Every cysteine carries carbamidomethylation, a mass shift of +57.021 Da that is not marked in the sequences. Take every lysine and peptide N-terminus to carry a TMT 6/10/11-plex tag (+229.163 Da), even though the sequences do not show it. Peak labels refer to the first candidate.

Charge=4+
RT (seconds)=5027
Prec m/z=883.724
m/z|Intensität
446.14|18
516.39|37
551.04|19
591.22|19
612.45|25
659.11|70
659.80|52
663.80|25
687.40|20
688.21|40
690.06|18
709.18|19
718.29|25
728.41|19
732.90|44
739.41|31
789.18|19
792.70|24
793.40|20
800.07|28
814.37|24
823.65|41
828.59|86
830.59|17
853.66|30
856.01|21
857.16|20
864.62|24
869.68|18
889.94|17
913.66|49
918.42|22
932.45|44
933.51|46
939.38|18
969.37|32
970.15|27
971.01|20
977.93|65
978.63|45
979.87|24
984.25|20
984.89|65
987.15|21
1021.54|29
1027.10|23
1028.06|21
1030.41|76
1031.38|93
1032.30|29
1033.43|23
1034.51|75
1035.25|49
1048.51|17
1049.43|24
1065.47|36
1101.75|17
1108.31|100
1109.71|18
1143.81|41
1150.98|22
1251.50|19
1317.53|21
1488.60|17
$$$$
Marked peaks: [(969.37, "y6"), (663.80, "y7^2"), (728.41, "y8^2"), (913.66, "y12^2"), (977.93, "y13^2"), (1034.51, "y14^2"), (690.06, "y14^3"), (1108.31, "y15^2"), (739.41, "y15^3"), (1143.81, "y16^2"), (1251.50, "y18^2"), (688.21, "b4"), (932.45, "b6"), (1031.38, "b7"), (1317.53, "b10"), (853.66, "b13^2"), (939.38, "b15^2"), (718.29, "y4-17"), (789.18, "b12^2 or a5"), (828.59, "y10^2 or y18-18^3"), (1032.30, "b7 isotope")]
Candidates, best first:
#1 LESEEDVSQAFLEAVAEEKPHVKPY	0.99
Mods: only the fixed ones
Share of listed intensity explained: 42%
Cleavages seen: 12 of 24
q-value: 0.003
Measured neutral mass: 3530.867 Da
Termini: one end was not made by the enzyme

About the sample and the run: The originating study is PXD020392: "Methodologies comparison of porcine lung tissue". Biological source: Sus scrofa domesticus. The sample: material: lung tissue; tmt mix: control and hydrogen sulfide inhalation lung samples; fraction: fraction 4. Digestion of the proteins employed trypsin. The measurements used Orbitrap Fusion Lumos as the mass spectrometer and CID for fragmentation. Expect fragment mass errors of up to 0.5 m/z.